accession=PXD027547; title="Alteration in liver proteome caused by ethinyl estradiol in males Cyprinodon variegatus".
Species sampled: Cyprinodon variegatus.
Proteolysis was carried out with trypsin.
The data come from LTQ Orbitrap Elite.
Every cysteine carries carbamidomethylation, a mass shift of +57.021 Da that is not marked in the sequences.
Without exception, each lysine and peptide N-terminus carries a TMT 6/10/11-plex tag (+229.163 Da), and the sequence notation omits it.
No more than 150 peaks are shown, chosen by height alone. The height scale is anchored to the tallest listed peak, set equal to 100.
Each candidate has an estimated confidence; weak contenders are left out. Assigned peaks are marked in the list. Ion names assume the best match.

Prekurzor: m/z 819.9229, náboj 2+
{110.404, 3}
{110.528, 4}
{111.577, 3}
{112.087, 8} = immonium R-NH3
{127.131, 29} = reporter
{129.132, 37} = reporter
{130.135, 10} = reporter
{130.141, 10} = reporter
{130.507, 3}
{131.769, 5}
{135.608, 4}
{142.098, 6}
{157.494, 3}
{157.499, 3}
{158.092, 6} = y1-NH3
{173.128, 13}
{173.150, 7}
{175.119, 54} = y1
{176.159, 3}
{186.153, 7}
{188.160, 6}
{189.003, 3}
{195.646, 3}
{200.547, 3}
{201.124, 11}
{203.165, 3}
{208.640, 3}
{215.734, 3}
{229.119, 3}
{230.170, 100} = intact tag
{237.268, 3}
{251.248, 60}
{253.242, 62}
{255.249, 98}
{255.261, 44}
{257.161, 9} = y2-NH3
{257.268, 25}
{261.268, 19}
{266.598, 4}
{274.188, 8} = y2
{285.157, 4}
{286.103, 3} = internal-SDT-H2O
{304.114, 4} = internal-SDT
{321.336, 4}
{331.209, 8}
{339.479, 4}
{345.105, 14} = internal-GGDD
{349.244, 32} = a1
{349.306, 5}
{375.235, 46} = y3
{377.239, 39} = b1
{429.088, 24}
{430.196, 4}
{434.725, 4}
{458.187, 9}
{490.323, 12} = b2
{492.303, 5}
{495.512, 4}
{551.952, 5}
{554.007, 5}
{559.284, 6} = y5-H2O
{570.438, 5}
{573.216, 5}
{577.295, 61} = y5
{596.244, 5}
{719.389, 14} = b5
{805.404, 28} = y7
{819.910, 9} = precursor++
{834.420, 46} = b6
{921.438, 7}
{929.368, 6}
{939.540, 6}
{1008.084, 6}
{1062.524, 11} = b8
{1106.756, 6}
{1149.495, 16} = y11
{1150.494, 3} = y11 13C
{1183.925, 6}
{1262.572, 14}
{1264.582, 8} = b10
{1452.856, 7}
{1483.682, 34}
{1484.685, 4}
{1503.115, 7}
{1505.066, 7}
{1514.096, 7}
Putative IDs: {"FLGGDDLDSDTVR": "90%"}
Chemical formula: C67[13C]4H112N17[15N]O26
Share of listed intensity explained: 49%
Bonds covered: 8 of 12
Measured neutral mass: 1637.831 Da